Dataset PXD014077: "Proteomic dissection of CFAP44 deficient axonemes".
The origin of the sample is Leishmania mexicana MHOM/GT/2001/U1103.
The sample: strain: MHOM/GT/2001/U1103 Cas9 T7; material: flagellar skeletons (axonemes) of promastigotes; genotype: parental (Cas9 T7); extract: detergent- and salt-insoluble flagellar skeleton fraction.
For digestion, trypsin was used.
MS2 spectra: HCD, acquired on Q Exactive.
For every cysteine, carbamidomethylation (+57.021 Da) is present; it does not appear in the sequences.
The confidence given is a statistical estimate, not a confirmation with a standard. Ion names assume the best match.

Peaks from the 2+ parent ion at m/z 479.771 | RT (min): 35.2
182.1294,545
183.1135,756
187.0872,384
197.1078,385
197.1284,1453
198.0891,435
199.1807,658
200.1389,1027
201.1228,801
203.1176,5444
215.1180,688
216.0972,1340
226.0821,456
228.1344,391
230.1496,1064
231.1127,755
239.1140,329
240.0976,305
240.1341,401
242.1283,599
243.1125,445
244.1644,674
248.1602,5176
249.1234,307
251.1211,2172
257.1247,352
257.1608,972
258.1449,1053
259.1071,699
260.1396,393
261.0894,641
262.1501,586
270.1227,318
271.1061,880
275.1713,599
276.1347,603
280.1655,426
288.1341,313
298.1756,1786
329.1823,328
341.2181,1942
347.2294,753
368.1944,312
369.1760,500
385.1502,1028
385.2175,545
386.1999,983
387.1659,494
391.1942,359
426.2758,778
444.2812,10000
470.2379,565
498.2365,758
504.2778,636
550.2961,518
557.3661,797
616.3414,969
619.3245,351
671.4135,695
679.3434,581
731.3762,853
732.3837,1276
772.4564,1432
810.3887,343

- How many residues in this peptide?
  Length: 8 residues.

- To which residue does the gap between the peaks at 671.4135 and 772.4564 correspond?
  The interval measures 101.0429 and matches threonine (T), residue mass 101.0477.

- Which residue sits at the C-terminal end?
  K, lysine.

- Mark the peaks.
    248.1602 y2 +TK
  347.2294 y3 +V
  444.2812 y4 +P
  557.3661 y5 +I
  671.4135 y6 +N
  772.4564 y7 +T
  288.1341 b2 +WT
  230.1496 y2-H2O
  426.2758 y4-H2O
  270.1227 b2-H2O
  385.1502 b3-NH3
  498.2365 b4-NH3
  260.1396 a2
  280.1655 PVT-H2O internal
  298.1756 PVT internal
  329.1823 TNI internal

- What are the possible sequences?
  WTNIPVTK (confidence 99%)

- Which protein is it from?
  ATP-dependent Clp protease subunit, heat shock protein 100 (HSP100) (LMXM_08_29_1270, E9ALU6), residues 543 to 550.

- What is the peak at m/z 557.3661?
  For m/z 557.3661, the assignment is y5: the last 5 residues (IPVTK), charge 1+.

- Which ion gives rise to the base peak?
  m/z 444.2812 corresponds to y4, i.e. the last 4 residues (PVTK), charge 1+.